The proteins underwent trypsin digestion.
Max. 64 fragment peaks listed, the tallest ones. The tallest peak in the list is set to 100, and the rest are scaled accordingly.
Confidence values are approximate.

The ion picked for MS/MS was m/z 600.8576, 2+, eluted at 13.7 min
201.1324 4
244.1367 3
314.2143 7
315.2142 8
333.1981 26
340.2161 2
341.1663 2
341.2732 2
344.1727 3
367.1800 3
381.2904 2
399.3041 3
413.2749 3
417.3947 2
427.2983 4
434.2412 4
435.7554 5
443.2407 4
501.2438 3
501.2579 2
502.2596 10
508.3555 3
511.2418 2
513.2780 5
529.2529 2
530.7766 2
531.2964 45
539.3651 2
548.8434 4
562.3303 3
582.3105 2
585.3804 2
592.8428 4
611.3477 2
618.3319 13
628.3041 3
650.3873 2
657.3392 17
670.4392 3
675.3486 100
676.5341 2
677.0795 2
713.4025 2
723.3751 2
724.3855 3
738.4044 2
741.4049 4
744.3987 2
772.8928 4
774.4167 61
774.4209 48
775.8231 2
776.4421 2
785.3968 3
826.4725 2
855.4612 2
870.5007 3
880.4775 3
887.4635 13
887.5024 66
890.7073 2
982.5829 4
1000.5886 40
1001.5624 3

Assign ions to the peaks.
675.3486 y6
887.5024 y8
774.4167 y7
531.2964 y4
1000.5886 y9
333.1981 y2
657.3392 y6-H2O
618.3319 y5
314.2143 b3
513.2780 y4-H2O
427.2983 b4
434.2412 y3
982.5829 y9-H2O
508.3555 b5-H2O

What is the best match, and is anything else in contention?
{"SLLLVGSPTWK": "secure, 99%"}

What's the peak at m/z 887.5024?
m/z 887.5024 is identified as y8, representing the last 8 residues (LVGSPTWK), charge 1+.

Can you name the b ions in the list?
b3 and b4.

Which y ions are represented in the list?
y2, y3, y4, y5, y6, y7, y8 and y9.

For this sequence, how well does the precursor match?
The calculated m/z is 600.8530, so the error is +7.7 ppm.